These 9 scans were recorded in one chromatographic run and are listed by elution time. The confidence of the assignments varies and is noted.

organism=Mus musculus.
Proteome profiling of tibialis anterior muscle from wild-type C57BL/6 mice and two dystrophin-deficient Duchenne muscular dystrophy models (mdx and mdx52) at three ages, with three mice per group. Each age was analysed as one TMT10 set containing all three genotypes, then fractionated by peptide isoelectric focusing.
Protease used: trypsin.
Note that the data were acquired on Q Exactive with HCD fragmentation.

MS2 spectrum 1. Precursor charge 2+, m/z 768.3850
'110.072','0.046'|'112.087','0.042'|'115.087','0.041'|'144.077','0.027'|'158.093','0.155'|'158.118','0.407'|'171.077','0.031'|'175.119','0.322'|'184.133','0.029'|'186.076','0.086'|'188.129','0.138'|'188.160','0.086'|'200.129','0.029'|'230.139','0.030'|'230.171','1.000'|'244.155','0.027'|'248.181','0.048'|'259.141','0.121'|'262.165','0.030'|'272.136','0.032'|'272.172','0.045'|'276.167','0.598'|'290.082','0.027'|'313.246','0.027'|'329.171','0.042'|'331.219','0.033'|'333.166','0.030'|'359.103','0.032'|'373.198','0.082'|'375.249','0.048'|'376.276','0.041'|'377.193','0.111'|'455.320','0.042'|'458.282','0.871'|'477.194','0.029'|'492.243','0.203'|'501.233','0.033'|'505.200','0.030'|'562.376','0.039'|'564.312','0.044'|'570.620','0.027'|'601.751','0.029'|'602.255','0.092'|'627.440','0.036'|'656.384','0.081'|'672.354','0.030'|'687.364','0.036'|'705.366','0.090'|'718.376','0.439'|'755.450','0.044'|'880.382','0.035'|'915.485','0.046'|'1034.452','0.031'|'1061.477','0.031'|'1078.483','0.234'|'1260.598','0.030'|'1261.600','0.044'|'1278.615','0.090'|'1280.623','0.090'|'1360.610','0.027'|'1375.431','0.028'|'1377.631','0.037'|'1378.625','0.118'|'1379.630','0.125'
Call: (tmt)-K(succ)PTVC(cam)ESETR
Confidence: fairly confident, 90%
Next best: nothing close
Monoisotopic mass: 1534.7500 Da
Explained intensity: 55%
Backbone bonds with an ion: 7 of 9
Taxon: Mus musculus
Precursor neutral mass: 1534.755 Da
Explained peaks:
immonium R-NH3: 112.087
y1-NH3: 158.093
y1: 175.119
tag ion: 230.171
y2-NH3: 259.141
y2: 276.167
b1: 458.282
y4: 492.243
b3: 656.384
b4: 755.450
y7: 880.382
b5: 915.485
y9: 1078.483
b8: 1260.598
b8 M+1: 1261.600

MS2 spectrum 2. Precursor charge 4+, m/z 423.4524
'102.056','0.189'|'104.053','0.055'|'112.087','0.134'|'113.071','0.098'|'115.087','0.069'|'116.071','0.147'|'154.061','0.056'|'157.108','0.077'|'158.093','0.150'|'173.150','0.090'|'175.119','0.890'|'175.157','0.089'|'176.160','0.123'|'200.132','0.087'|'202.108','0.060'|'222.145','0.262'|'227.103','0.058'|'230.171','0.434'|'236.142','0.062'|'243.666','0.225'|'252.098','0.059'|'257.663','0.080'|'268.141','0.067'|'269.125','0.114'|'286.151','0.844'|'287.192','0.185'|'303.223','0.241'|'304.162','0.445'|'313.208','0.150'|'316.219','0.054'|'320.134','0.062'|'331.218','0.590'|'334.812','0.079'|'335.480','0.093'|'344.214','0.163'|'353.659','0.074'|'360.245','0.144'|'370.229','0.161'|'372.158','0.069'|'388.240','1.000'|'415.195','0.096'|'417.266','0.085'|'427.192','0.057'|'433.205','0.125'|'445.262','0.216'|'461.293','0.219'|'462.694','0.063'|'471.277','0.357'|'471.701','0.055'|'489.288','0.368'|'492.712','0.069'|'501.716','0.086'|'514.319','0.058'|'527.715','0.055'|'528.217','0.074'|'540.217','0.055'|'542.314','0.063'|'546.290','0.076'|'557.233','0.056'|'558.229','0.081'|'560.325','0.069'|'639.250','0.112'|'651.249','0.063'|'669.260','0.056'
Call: no peptide assigned
Precursor neutral mass: 1689.780 Da

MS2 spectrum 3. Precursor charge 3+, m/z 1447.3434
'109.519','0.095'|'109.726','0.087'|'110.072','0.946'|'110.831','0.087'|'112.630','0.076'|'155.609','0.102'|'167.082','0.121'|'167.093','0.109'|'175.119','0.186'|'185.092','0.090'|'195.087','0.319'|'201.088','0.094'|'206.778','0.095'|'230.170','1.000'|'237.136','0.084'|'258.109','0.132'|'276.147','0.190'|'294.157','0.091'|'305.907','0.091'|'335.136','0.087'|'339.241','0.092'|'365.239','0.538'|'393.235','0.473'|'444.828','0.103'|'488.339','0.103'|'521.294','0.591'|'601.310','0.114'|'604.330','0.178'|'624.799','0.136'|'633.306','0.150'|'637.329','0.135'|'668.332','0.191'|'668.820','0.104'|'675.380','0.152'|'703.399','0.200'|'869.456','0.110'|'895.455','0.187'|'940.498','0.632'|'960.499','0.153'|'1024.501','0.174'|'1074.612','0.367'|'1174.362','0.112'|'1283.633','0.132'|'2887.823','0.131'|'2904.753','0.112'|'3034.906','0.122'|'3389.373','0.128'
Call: (tmt)-YQM(ox)VQEGTTAELLVHGVEQEDAGEYTC(cam)DAGHTQSIAR picked at isotope +1
Confidence: fairly confident, 90%
Next best: nothing close
Monoisotopic mass: 4338.0008 Da
Explained intensity: 67%
Backbone bonds with an ion: 9 of 36
Taxon: Mus musculus
Precursor neutral mass: 4339.008 Da (M+1 peak)
Explained peaks:
immonium H: 110.072
HG-CO internal: 167.093
y1: 175.119
HG internal: 195.087
AE internal: 201.088
tag ion: 230.170
VH internal: 237.136
QE internal: 258.109
VHG internal: 294.157
a1: 365.239
b1: 393.235
b2: 521.294
b3-CH4SO: 604.330
b3: 668.332
y6: 675.380
b4-CH4SO: 703.399
y8: 869.456
b5: 895.455
y9: 940.498
b6-CH4SO: 960.499
b6: 1024.501

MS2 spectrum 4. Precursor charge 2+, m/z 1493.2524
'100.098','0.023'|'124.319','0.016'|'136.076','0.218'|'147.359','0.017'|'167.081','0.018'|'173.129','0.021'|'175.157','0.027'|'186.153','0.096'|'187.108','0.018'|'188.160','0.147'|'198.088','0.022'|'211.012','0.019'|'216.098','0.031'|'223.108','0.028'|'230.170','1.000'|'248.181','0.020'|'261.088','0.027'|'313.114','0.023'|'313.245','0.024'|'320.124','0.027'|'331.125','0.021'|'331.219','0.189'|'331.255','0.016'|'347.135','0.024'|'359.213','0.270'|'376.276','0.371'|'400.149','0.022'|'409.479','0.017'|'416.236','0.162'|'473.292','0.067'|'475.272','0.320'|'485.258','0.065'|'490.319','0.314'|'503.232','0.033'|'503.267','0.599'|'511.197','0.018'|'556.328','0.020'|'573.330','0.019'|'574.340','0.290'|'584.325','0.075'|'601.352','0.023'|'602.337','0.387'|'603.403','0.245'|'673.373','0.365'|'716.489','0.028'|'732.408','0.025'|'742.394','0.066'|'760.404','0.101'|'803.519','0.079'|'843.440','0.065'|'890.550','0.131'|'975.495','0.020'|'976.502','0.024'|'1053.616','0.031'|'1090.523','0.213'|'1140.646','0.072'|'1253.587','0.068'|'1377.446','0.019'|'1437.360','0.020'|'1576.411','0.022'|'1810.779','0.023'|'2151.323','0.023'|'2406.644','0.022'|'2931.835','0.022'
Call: (tmt)-EGSVASTNDYVSQNYSYSSILNK(tmt) picked at isotope +1
Confidence: confident, 98%
Next best: nothing close
Monoisotopic mass: 2983.4817 Da
Explained intensity: 87%
Backbone bonds with an ion: 17 of 22
Taxon: Mus musculus
Precursor neutral mass: 2984.490 Da (M+1 peak)
Explained peaks:
immonium Y: 136.076
SV internal: 187.108
TN-H2O internal: 198.088
TN internal: 216.098
tag ion: 230.170
TND-H2O internal: 313.114
TND internal: 331.125
a1: 331.219
b1: 359.213
y1: 376.276
b2: 416.236
y2-NH3: 473.292
a3: 475.272
b3-H2O: 485.258
y2: 490.319
b3: 503.267
a4: 574.340
b4-H2O: 584.325
b4: 602.337
y3: 603.403
b5: 673.373
y4: 716.489
a6: 732.408
b6-H2O: 742.394
b6: 760.404
y5: 803.519
b7-H2O: 843.440
y6: 890.550
b8: 975.495
b8 M+1: 976.502
y7: 1053.616
b9: 1090.523
y8: 1140.646
b10: 1253.587

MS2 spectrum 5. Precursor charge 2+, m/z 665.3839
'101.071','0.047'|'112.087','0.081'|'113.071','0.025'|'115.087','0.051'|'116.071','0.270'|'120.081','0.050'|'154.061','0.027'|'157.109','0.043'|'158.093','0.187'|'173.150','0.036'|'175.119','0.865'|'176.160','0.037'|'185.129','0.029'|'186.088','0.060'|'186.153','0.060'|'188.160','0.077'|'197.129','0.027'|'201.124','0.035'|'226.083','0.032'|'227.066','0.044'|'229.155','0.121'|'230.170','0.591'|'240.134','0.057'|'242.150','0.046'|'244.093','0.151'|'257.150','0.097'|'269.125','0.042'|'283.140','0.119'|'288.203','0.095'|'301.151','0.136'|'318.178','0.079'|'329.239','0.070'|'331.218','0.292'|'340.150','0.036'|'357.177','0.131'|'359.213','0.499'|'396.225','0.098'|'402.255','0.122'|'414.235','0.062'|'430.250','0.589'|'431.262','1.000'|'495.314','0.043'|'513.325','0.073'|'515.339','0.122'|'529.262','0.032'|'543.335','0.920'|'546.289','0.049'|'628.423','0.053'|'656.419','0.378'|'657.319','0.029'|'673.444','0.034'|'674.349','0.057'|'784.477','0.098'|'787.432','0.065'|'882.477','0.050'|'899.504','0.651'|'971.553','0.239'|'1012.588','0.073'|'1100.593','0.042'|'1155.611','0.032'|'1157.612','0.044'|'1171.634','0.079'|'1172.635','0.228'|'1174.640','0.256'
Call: (tmt)-EALIQDLE(me)R
Confidence: fairly confident, 90%
Next best: nothing close
Monoisotopic mass: 1328.7503 Da
Explained intensity: 79%
Backbone bonds with an ion: 8 of 8
Taxon: Mus musculus
Precursor neutral mass: 1328.753 Da
Explained peaks:
immonium Q: 101.071
immonium R-NH3: 112.087
y1-H2O: 157.109
y1-NH3: 158.093
y1: 175.119
AL internal: 185.129
LE(me)-CO internal: 229.155
tag ion: 230.170
IQ internal: 242.150
QD internal: 244.093
LE(me) internal: 257.150
y2-NH3: 301.151
y2: 318.178
a1: 331.218
IQD internal: 357.177
b1: 359.213
a2: 402.255
y3-NH3: 414.235
b2: 430.250
y3: 431.262
a3: 515.339
y4-NH3: 529.262
b3: 543.335
y4: 546.289
a4: 628.423
b4: 656.419
y5-NH3: 657.319
y5: 674.349
b5: 784.477
y6: 787.432
b6-NH3: 882.477
b6: 899.504
y8: 971.553
b7: 1012.588

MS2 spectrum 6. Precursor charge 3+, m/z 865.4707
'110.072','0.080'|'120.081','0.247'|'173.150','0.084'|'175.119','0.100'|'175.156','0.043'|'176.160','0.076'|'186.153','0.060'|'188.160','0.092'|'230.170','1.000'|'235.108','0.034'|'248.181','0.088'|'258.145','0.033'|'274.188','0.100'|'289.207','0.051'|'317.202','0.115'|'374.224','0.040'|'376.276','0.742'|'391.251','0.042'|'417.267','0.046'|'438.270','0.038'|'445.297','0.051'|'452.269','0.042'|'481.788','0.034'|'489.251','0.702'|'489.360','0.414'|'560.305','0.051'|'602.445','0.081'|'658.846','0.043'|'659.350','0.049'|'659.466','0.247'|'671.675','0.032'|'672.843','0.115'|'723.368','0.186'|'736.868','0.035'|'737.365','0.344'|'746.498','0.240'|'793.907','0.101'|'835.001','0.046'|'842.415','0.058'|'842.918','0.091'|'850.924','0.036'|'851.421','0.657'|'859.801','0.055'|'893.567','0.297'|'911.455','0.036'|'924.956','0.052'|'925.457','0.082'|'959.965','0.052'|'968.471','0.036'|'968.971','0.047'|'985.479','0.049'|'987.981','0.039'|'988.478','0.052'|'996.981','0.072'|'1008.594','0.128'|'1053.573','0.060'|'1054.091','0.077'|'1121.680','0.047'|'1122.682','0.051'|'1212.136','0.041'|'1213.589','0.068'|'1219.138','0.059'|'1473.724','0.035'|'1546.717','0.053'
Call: (tmt)-SGDGK(tmt)SED(-h2o)AGELDFSGLLK(tmt)
Confidence: fairly confident, 85%
Next best: nothing close
Monoisotopic mass: 2593.3844 Da
Explained intensity: 79%
Backbone bonds with an ion: 14 of 18
Taxon: Mus musculus
Precursor neutral mass: 2593.390 Da
Explained peaks:
immonium F: 120.081
tag ion: 230.170
FS internal: 235.108
SGL internal: 258.145
a1: 289.207
b1: 317.202
b2: 374.224
y1: 376.276
K(tmt)S internal: 445.297
b5++: 452.269
b3: 489.251
y2: 489.360
b7++: 560.305
y3: 602.445
y4: 659.466
b10++: 672.843
b11++: 737.365
y5: 746.498
b12++: 793.907
b13-H2O++: 842.415
b13-H2O++ M+1: 842.918
b13++: 851.421
p-NH3+++: 859.801
y6: 893.567
b14++: 924.956
b14++ M+1: 925.457
b15-NH3++: 959.965
b15++: 968.471
b15++ M+1: 968.971
b16-H2O++: 987.981
b16-H2O++ M+1: 988.478
b16++: 996.981
y7: 1008.594
y16++: 1053.573
y8: 1121.680
y8 M+1: 1122.682
b11: 1473.724

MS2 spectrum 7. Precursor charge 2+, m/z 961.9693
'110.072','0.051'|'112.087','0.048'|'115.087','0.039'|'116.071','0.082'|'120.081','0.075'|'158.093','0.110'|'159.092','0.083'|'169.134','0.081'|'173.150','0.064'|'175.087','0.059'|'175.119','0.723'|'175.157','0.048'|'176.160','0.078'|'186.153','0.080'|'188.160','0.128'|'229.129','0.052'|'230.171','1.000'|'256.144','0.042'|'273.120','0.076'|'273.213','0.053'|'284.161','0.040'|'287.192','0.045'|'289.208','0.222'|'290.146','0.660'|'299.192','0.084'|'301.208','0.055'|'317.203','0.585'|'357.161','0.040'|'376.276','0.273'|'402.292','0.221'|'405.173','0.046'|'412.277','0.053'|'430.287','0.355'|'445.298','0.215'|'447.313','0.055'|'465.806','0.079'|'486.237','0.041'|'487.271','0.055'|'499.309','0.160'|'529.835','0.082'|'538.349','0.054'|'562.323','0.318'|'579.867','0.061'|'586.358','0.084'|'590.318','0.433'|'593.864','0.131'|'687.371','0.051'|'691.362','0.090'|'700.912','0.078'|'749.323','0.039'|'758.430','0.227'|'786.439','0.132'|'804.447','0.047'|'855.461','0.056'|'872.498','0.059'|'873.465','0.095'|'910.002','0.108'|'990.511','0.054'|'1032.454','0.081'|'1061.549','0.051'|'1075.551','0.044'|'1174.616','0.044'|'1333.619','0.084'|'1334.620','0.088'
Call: (tmt)-SLC(cam)PVSW(ox)VSAWDDR
Confidence: fairly confident, 90%
Next best: nothing close
Monoisotopic mass: 1921.9195 Da
Explained intensity: 65%
Backbone bonds with an ion: 11 of 13
Taxon: Mus musculus
Precursor neutral mass: 1921.924 Da
Explained peaks:
immonium R-NH3: 112.087
y1-NH3: 158.093
immonium W: 159.092
y1: 175.119
tag ion: 230.171
y2-NH3: 273.120
PVS internal: 284.161
a1: 289.208
y2: 290.146
b1: 317.203
C(cam)PV internal: 357.161
a2: 402.292
y3: 405.173
b2-H2O: 412.277
b2: 430.287
PVSW(ox) internal: 486.237
a3: 562.323
b3: 590.318
b4: 687.371
y6: 749.323
b5: 786.439
b6-H2O: 855.461
b6: 873.465
y8-H2O: 1032.454
b7: 1075.551
b8: 1174.616
y11: 1333.619
y11 M+1: 1334.620

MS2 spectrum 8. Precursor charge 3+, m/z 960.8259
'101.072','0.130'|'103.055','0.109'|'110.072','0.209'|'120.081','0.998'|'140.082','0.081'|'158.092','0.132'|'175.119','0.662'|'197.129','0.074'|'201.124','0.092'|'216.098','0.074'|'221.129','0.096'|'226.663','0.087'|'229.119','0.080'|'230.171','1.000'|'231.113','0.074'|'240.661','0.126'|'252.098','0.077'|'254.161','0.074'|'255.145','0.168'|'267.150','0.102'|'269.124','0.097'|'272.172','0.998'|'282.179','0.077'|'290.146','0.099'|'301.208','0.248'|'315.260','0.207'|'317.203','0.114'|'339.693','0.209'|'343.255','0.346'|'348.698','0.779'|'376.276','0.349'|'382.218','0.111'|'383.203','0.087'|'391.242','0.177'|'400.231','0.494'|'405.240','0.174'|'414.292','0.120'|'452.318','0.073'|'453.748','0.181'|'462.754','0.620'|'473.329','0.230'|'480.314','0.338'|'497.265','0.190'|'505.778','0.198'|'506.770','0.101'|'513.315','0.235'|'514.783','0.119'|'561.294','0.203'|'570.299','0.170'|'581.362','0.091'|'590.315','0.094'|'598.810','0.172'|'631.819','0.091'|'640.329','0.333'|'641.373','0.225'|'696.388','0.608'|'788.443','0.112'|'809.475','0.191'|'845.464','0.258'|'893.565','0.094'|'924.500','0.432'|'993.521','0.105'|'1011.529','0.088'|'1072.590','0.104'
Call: (tmt)-IHTDIDSQGTFFTDLNGFQIQPR picked at isotope +1
Confidence: confident, 99%
Next best: nothing close
Monoisotopic mass: 2878.4453 Da
Explained intensity: 81%
Backbone bonds with an ion: 17 of 22
Taxon: Mus musculus
Precursor neutral mass: 2879.456 Da (M+1 peak)
Explained peaks:
immonium Q: 101.072
immonium H: 110.072
immonium F: 120.081
y1-NH3: 158.092
y1: 175.119
DI-CO internal: 201.124
SQ internal: 216.098
DI internal: 229.119
tag ion: 230.171
b2++: 240.661
y2-H2O: 254.161
y2-NH3: 255.145
y2: 272.172
b3-H2O++: 282.179
a1: 315.260
b4-H2O++: 339.693
b1: 343.255
b4++: 348.698
y3-H2O: 382.218
y3-NH3: 383.203
y3: 400.231
b5++: 405.240
a2: 452.318
b6-H2O++: 453.748
b6++: 462.754
b2: 480.314
b7-H2O++: 497.265
y4: 513.315
b8-H2O++: 561.294
b8++: 570.299
b3: 581.362
b9++: 598.810
b10-H2O++: 640.329
y5: 641.373
b4: 696.388
y6: 788.443
b5: 809.475
y7: 845.464
b6: 924.500
b7-H2O: 993.521
b7: 1011.529
y9: 1072.590

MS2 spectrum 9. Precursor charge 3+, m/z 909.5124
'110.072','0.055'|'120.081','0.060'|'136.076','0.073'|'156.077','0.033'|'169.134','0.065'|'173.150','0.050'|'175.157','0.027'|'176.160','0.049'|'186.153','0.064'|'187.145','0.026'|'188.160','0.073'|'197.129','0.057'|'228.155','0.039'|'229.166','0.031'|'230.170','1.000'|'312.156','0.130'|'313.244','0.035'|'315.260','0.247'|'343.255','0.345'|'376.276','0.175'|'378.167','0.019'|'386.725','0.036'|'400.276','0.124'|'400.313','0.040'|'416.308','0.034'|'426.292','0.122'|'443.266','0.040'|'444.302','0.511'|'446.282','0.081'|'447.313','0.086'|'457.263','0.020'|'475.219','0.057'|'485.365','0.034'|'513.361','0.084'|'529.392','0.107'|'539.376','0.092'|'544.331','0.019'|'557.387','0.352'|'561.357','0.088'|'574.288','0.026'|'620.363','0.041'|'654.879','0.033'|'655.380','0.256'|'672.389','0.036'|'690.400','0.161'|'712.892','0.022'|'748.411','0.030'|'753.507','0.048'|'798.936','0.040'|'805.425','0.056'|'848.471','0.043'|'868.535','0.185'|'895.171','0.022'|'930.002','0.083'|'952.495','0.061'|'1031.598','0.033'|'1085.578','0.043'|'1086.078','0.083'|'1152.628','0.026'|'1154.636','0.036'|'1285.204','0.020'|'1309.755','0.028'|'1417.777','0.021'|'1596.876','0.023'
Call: not identified
Precursor neutral mass: 2725.515 Da